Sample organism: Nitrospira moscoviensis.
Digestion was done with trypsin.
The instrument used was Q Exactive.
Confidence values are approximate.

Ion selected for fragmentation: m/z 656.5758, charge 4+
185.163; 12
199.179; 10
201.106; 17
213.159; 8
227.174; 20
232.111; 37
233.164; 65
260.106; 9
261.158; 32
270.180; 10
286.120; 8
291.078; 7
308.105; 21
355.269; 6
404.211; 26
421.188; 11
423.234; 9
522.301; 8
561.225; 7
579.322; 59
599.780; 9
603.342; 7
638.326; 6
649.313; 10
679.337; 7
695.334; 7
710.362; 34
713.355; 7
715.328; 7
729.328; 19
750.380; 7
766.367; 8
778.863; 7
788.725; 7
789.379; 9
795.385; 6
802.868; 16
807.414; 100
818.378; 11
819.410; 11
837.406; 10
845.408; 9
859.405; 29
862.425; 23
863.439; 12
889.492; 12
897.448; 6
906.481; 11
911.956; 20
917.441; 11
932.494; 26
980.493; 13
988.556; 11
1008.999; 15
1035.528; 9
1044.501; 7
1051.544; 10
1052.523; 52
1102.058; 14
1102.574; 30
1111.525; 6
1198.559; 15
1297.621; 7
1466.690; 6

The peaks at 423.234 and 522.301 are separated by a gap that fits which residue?
That is a gap of 99.067, so it matches valine (V) (residue mass 99.068).

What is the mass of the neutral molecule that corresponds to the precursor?
2622.274 Da [(m/z − 1.00728) × 4].

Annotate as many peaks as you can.
232.111 internal-C[Carbamidomethyl]V-CO; 233.164 a2+; 260.106 internal-C[Carbamidomethyl]V; 261.158 b2+; 286.120 internal-PMG; 308.105 internal-FC[Carbamidomethyl]; 404.211 y7++; 421.188 b3+; 423.234 y3+; 522.301 y4+; 561.225 internal-PGNYE; 579.322 y5+; 710.362 y6+; 713.355 b13++; 807.414 y7+; 837.406 y22+++; 859.405 b15++; 862.425 y15++; 906.481 y8+; 911.956 y16++; 980.493 y17++; 1008.999 y18++; 1035.528 y9+; 1052.523 y19++; 1102.058 y20++; 1466.690 y13+

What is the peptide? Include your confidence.
1) IFC[Carbamidomethyl]VSGHVTRPGNYEVPMGVTFR (99%)

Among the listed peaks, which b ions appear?
b2, b3, b13 and b15.

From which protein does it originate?
NADH-quinone oxidoreductase subunit F (nuoF, A0A0K2G7R9), residues 244 to 266.

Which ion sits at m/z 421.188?
The peak at m/z 421.188 is b3+: the first 3 residues (IFC), charge 1+.